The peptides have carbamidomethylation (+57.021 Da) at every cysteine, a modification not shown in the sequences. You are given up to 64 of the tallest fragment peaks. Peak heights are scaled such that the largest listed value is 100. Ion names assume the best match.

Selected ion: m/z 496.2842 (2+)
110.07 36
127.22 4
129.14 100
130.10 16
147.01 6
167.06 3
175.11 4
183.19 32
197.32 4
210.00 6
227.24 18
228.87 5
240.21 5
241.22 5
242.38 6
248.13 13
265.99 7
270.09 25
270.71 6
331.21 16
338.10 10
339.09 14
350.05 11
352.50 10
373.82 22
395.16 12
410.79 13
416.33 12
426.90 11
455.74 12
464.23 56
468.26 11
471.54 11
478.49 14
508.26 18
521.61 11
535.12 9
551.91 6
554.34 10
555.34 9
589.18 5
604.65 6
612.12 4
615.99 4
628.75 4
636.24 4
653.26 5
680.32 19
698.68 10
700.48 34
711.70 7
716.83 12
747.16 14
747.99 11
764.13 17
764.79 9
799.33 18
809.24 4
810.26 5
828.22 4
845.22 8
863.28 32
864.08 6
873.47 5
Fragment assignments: y1 = 147.01, y2 = 248.13, y3 = 395.16, y4 = 508.26, y5 = 636.24, y7 = 863.28, y1-18 = 129.14, b3-18 = 338.10, b3-17 = 339.09
Candidate sequences:
  KVQQLM(ox)TK, very high, 99%
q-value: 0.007

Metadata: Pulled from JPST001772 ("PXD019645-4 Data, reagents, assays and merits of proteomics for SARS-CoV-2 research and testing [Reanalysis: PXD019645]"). The digesting enzyme was trypsin. Acquisition was done on Orbitrap Fusion Lumos. Fragment masses are of low resolution, good to about 0.5 m/z.